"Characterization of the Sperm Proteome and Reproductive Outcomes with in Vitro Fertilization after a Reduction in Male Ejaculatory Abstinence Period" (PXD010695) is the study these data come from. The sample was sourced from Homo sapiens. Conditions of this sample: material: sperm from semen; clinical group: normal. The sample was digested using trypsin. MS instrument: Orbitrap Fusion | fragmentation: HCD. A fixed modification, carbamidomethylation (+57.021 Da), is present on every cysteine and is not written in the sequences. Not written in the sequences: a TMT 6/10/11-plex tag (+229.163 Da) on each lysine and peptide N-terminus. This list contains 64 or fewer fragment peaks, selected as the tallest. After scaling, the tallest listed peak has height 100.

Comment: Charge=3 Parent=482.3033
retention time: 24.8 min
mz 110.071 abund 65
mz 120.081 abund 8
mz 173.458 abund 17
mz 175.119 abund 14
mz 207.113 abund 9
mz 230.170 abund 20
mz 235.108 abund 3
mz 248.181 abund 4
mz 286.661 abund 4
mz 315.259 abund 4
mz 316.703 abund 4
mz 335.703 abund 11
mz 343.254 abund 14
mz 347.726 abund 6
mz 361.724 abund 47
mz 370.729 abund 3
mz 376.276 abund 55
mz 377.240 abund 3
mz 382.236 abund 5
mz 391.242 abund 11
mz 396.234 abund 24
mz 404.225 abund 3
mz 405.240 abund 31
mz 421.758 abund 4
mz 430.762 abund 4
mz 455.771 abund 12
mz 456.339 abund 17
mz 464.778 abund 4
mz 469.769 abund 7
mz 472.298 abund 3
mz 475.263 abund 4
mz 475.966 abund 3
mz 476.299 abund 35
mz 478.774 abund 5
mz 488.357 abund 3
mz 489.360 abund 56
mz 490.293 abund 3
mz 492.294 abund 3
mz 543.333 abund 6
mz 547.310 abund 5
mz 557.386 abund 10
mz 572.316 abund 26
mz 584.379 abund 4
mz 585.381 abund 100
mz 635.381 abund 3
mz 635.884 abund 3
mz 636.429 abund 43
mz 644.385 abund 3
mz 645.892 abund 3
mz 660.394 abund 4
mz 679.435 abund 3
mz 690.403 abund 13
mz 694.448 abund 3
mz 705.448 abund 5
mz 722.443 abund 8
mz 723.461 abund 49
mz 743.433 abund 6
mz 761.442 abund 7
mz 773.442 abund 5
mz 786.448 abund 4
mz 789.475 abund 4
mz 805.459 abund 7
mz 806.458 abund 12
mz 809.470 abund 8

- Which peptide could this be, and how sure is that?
  - LLEHSFIK | very strong

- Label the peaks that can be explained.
  585.381 b3 | 110.071 imm. H | 489.360 y2 | 376.276 y1 | 723.461 y4 | 361.724 b4(2+) | 636.429 y3 | 476.299 prec-H2O(3+) | 405.240 b5(2+) | 396.234 b5-H2O(2+) | 230.170 tag ion | 456.339 b2 | 343.254 b1 | 557.386 a3 | 207.113 internal-SF-CO | 120.081 imm. F | 722.443 b4 | 809.470 b5 | 469.769 b6-H2O(2+) | 478.774 b6(2+) | 705.448 y4-H2O | 430.762 y5(2+) | 315.259 a1 | 421.758 y5-H2O(2+) | 694.448 a4 | 235.108 internal-SF